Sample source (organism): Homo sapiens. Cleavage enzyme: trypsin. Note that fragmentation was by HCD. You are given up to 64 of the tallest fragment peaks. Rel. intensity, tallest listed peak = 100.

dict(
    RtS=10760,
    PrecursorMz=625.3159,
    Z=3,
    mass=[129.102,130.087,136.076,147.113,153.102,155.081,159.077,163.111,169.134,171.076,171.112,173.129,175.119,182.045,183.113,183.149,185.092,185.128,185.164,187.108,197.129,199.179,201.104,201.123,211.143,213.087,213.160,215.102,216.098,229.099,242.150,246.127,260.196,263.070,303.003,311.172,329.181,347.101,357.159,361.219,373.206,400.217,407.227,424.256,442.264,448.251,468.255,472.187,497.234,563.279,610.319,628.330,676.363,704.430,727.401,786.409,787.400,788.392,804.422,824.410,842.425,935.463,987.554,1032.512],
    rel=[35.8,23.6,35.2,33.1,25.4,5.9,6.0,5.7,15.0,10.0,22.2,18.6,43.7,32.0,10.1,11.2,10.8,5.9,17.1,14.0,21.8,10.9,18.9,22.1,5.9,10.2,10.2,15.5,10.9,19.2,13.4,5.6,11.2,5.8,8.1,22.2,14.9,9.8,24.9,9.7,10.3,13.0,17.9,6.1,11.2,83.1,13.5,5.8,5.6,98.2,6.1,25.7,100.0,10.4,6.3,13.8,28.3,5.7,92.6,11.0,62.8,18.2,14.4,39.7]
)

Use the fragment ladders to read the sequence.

Given a precursor m/z of 625.3159 and a charge of 3+, the neutral mass equals 1872.926 Da.

y ladder as read from the C-terminus, with water plus a proton (19.018) as the base:
y1 175.119: +156.101 = R
y3 361.219: +186.100 = a gap (could be S + V, in either order)
y4 448.251: +87.032 = S
y5 563.279: +115.028 = D
y6 676.363: +113.084 = L/I
y7 804.422: +128.059 = Q
y8 935.463: +131.041 = M
y9 1032.512: +97.049 = P
Delta (MH+ - last y): 841.42 = a gap that this step does not resolve

Beginning at a proton (1.007), read the b ions from the N-terminus:
b2 171.112: +170.105 = a gap (could be A + V, or G + L/I, in either order)
b3 242.150: +71.038 = A
b4 329.181: +87.031 = S
b5 442.264: +113.083 = L/I
b(n) 628.330: +186.066 = a gap (could be W, or A + D, or E + G, in either order)
b(n) 727.401: +99.071 = V
b(n) 842.425: +115.024 = D

So far the sequence reads [gap 170.105]ASL[gap 186.066]VDPMQLDS[gap 186.100]R, with masses in place of the unread parts. I and L are not distinguished.

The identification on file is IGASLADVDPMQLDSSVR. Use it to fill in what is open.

170.105: IG, 170.106 by calculation
186.066: AD, 186.064 by calculation
186.100: SV, 186.100 by calculation
Whole peptide: calculated 1872.925 Da, measured 1872.926.

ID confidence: very high, 99%
Explained peaks: 153.10 is b2-H2O, 159.08 is AS internal, 171.11 is b2, 173.13 is SL-CO internal, 175.12 is y1, 183.11 is SL-H2O internal, 185.09 is DP-CO internal, 185.13 is LA internal, 187.11 is SV internal, 201.10 is PM-CO internal, 201.12 is SL internal, 213.09 is DP internal, 215.10 is DV internal, 216.10 is GAS internal, 229.10 is PM internal, 242.15 is b3, 311.17 is b4-H2O, 329.18 is b4, 357.16 is PMQ internal, 361.22 is y3, 424.26 is b5-H2O, 442.26 is b5, 448.25 is y4, 472.19 is DPMQ internal, 563.28 is y5, 610.32 is b7-H2O, 628.33 is b7, 676.36 is y6, 727.40 is b8, 786.41 is y7-H2O, 787.40 is y7-NH3, 804.42 is y7, 824.41 is b9-H2O, 842.43 is b9, 935.46 is y8, 1032.51 is y9